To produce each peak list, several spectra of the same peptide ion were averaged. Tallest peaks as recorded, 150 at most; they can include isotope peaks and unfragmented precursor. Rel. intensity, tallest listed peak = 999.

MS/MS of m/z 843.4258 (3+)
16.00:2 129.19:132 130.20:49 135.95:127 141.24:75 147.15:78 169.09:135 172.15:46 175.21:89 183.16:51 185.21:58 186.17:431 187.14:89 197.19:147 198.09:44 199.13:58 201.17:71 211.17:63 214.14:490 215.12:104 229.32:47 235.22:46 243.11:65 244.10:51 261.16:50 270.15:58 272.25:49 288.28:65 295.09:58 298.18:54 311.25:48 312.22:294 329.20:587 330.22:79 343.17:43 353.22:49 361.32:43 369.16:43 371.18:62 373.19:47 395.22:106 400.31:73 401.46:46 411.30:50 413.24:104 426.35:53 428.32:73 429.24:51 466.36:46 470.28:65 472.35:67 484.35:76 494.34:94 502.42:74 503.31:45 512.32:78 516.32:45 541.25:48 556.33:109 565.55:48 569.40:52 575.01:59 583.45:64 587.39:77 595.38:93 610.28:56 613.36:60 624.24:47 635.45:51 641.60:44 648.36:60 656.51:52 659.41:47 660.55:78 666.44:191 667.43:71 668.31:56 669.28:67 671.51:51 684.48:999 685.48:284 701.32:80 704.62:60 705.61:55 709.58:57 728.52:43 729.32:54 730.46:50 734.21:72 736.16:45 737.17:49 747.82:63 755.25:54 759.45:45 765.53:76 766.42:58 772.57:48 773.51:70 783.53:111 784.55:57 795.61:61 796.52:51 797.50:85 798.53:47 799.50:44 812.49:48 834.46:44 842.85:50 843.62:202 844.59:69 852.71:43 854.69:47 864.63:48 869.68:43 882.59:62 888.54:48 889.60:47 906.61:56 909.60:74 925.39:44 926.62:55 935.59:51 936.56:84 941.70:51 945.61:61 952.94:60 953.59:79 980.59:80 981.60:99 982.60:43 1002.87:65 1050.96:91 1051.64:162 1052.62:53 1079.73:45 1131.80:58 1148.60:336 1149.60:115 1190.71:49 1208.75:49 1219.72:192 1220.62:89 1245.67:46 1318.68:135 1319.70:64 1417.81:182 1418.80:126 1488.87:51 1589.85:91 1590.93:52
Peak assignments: 147.15: y1 +K; 261.16: y2 +N; 587.39: y5 +PTQ; 684.48: y6 +P; 1148.60: y10; 1219.72: y11 +A; 1318.68: y12 +V; 1417.81: y13 +V; 1488.87: y14 +A; 1589.85: y15 +T; 795.61: y15²⁺; 1050.96: y20²⁺; 214.14: b2 +NV; 329.20: b3 +D; 428.32: b4 +V; 556.33: b11²⁺; 129.19: y1-H2O; 472.35: y4-H2O; 569.40: y5-H2O; 666.44: y6-H2O; 197.19: b2-NH3; 311.25: b3-H2O; 312.22: b3-NH3; 411.30: b4-NH3; 186.17: a2; 685.48: y6 M+1; 1149.60: y10 M+1; 1220.62: y11 M+1; 1319.70: y12 M+1; 1418.80: y13 M+1; 1590.93: y15 M+1
Peptide call: NVDVPVDTVTAVVAPHDDPPTQNK [99%]
Mods: none
Explained intensity: 44%
Order taken from the database: N1-V2, P5-V9, P15-D18, P20-Q22

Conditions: The sample derives from Zea mays. Fragmentation | HCD. Expect fragment mass errors of up to 0.5 m/z.